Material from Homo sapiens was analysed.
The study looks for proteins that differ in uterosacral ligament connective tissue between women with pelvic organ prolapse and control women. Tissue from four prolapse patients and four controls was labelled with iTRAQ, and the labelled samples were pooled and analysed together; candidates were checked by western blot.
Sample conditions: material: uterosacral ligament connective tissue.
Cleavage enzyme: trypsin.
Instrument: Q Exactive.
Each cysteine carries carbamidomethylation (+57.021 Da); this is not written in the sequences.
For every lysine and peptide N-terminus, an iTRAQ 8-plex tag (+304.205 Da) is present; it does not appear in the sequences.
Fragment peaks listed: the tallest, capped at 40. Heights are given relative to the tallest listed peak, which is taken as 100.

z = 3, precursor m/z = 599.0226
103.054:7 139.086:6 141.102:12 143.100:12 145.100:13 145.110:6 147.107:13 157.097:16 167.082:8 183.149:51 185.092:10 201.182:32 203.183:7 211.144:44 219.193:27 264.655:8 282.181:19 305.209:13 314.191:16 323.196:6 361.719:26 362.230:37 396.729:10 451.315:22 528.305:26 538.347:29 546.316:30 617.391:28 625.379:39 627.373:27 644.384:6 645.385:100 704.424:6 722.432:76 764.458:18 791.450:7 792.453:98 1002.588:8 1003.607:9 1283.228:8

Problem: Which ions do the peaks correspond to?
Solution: 451.315 -> y1; 538.347 -> y2; 625.379 -> y3; 722.432 -> y4; 361.719 -> y4²⁺; 1003.607 -> y7; 362.230 -> b1; 546.316 -> b3; 645.385 -> b4; 792.453 -> b5; 1002.588 -> b7; 704.424 -> y4-H2O; 528.305 -> b3-H2O; 627.373 -> b4-H2O; 617.391 -> a4; 764.458 -> a5; 157.097 -> int. PS-CO; 167.082 -> int. PS-H2O; 183.149 -> int. PL-CO; 185.092 -> int. PS; 211.144 -> int. PL; 282.181 -> int. PLA; 305.209 -> tag ion

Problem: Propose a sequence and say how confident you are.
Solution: {"GPSVFPLAPSSK": 0.99}

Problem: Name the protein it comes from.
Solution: Immunoglobulin gamma-1 heavy chain (P0DOX5), residues 124 to 135 (shared; other genes: 1).

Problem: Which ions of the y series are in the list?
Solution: y1, y2, y3, y4 and y7.

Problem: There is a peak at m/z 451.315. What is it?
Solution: m/z 451.315 is y1: the last residue (K), charge 1+.